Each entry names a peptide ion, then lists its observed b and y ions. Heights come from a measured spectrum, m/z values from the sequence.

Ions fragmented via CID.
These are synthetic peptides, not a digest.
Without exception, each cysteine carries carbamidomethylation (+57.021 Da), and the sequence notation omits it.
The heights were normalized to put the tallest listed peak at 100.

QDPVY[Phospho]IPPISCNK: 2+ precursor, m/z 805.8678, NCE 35
<pre>
productMz: 261.156, h: 2, label: y2
productMz: 341.146, h: 2, label: b3
productMz: 359.681, h: 1, label: y6(2+)
productMz: 408.208, h: 2, label: y7(2+)
productMz: 421.186, h: 1, label: y3
productMz: 440.214, h: 7, label: b4
productMz: 464.750, h: 1, label: y8(2+)
productMz: 508.218, h: 5, label: y4
productMz: 586.265, h: 1, label: y9(2+)
productMz: 635.799, h: 6, label: y10(2+)
productMz: 683.244, h: 3, label: b5
productMz: 684.325, h: 24, label: y11(2+)
productMz: 718.355, h: 5, label: y6
productMz: 741.839, h: 9, label: y12(2+)
productMz: 796.328, h: 100, label: b6
productMz: 815.408, h: 43, label: y7
productMz: 893.380, h: 1, label: b7
productMz: 928.492, h: 10, label: y8
productMz: 1103.517, h: 2, label: b9
productMz: 1171.522, h: 3, label: y9
productMz: 1270.590, h: 2, label: y10
productMz: 1350.580, h: 2, label: b11
productMz: 1367.643, h: 2, label: y11
productMz: 1464.623, h: 2, label: b12
</pre>

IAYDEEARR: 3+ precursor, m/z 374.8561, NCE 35
<pre>
productMz: 185.128, h: 10, label: b2
productMz: 201.632, h: 2, label: y3(2+)
productMz: 331.220, h: 4, label: y2
productMz: 388.188, h: 4, label: y6(2+)
productMz: 469.720, h: 100, label: y7(2+)
productMz: 505.239, h: 48, label: y8(2+)
</pre>

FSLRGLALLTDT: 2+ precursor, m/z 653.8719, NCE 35
<pre>
productMz: 235.092, h: 10, label: y2
productMz: 336.140, h: 20, label: y3
productMz: 429.763, h: 3, label: b8(2+)
productMz: 449.224, h: 37, label: y4
productMz: 480.280, h: 5, label: y9(2+)
productMz: 486.305, h: 23, label: b9(2+)
productMz: 504.293, h: 7, label: b4
productMz: 536.822, h: 22, label: y10(2+)
productMz: 561.314, h: 2, label: b5
productMz: 562.308, h: 20, label: y5
productMz: 580.338, h: 19, label: y11(2+)
productMz: 594.343, h: 75, label: b11(2+)
productMz: 633.345, h: 13, label: y6
productMz: 674.398, h: 24, label: b6
productMz: 745.436, h: 39, label: b7
productMz: 746.429, h: 14, label: y7
productMz: 803.451, h: 4, label: y8
productMz: 858.520, h: 98, label: b8
productMz: 959.552, h: 8, label: y9
productMz: 971.604, h: 100, label: b9
productMz: 1072.636, h: 29, label: y10
productMz: 1187.678, h: 3, label: b11
</pre>

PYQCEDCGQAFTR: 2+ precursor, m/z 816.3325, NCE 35
<pre>
productMz: 261.123, h: 9, label: b2
productMz: 276.167, h: 17, label: y2
productMz: 340.180, h: 2, label: y6(2+)
productMz: 389.182, h: 26, label: b3
productMz: 423.235, h: 38, label: y3
productMz: 477.709, h: 2, label: y8(2+)
productMz: 494.272, h: 61, label: y4
productMz: 542.230, h: 1, label: y9(2+)
productMz: 549.213, h: 11, label: b4
productMz: 622.331, h: 17, label: y5
productMz: 678.255, h: 26, label: b5
productMz: 679.352, h: 59, label: y6
productMz: 686.274, h: 36, label: y11(2+)
productMz: 767.806, h: 23, label: y12(2+)
productMz: 793.282, h: 66, label: b6
productMz: 839.383, h: 100, label: y7
productMz: 953.313, h: 10, label: b7
productMz: 954.410, h: 73, label: y8
productMz: 1010.334, h: 5, label: b8
productMz: 1083.452, h: 49, label: y9
productMz: 1138.393, h: 25, label: b9
productMz: 1209.430, h: 20, label: b10
productMz: 1243.483, h: 98, label: y10
productMz: 1356.498, h: 20, label: b11
productMz: 1371.542, h: 31, label: y11
productMz: 1457.546, h: 9, label: b12
productMz: 1534.605, h: 5, label: y12
</pre>

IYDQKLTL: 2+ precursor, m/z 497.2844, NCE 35
<pre>
productMz: 233.150, h: 9, label: y2
productMz: 277.155, h: 30, label: b2
productMz: 346.234, h: 2, label: y3
productMz: 359.211, h: 3, label: y6(2+)
productMz: 392.182, h: 8, label: b3
productMz: 431.737, h: 25, label: b7(2+)
productMz: 440.742, h: 10, label: y7(2+)
productMz: 474.329, h: 12, label: y4
productMz: 520.240, h: 4, label: b4
productMz: 602.387, h: 11, label: y5
productMz: 648.335, h: 3, label: b5
productMz: 717.414, h: 100, label: y6
productMz: 761.419, h: 15, label: b6
productMz: 862.467, h: 20, label: b7
productMz: 880.477, h: 15, label: y7
</pre>

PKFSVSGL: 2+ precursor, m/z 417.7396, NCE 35
<pre>
productMz: 132.102, h: 30, label: y1
productMz: 189.123, h: 61, label: y2
productMz: 226.155, h: 65, label: b2
productMz: 230.631, h: 3, label: b4(2+)
productMz: 276.155, h: 69, label: y3
productMz: 323.682, h: 3, label: b6(2+)
productMz: 352.192, h: 19, label: b7(2+)
productMz: 373.223, h: 25, label: b3
productMz: 375.224, h: 20, label: y4
productMz: 460.255, h: 23, label: b4
productMz: 462.256, h: 14, label: y5
productMz: 559.324, h: 100, label: b5
productMz: 609.324, h: 77, label: y6
productMz: 646.356, h: 85, label: b6
productMz: 703.377, h: 52, label: b7
productMz: 737.419, h: 38, label: y7
</pre>